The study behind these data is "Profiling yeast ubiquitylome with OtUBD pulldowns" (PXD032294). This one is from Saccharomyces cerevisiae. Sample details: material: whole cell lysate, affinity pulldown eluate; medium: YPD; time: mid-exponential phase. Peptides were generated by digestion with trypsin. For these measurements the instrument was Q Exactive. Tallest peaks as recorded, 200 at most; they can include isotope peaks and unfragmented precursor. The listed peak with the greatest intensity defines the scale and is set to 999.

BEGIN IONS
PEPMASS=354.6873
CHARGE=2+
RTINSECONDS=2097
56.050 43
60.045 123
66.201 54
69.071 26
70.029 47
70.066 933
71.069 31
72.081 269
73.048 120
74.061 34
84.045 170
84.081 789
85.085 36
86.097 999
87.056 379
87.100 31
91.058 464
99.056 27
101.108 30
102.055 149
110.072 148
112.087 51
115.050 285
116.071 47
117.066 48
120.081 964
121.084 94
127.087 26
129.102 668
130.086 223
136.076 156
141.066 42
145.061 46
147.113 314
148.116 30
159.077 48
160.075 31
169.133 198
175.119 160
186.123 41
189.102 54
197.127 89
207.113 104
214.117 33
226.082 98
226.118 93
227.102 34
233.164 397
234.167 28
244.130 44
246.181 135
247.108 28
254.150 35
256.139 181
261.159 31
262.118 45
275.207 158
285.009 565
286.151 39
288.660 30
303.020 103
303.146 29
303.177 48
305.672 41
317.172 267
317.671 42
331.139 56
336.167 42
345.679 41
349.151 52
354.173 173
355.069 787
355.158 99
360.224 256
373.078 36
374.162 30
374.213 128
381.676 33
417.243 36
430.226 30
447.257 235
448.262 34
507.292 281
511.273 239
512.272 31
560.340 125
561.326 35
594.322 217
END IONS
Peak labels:
mz,ion
147.113,y1 +K
246.181,y2 +V
360.224,y3 +N
507.292,y4 +F
254.150,y4 2+
594.322,y5 +S
115.050,b2 +GG
349.151,b4 +SF
129.102,y1-H2O
130.086,y1-NH3
288.660,y5-H2O 2+
317.172,y6-H2O 2+
331.139,b4-H2O
87.056,a2
345.679,precursor-H2O 2+
60.045,Imm-S
72.081,Imm-V
84.081,Imm-K-NH3
101.108,Imm-K
120.081,Imm-F
85.085,Imm-K-NH3 iso1
121.084,Imm-F iso1
148.116,y1 iso1
317.671,y6-H2O 2+ iso1
Call: GGSFNVK (confidence 98%)
PTMs: none
Chemical formula: C31H49N9O10
Mass error: -0.3 ppm
Matched intensity: 40%
Measured neutral mass: 707.360 Da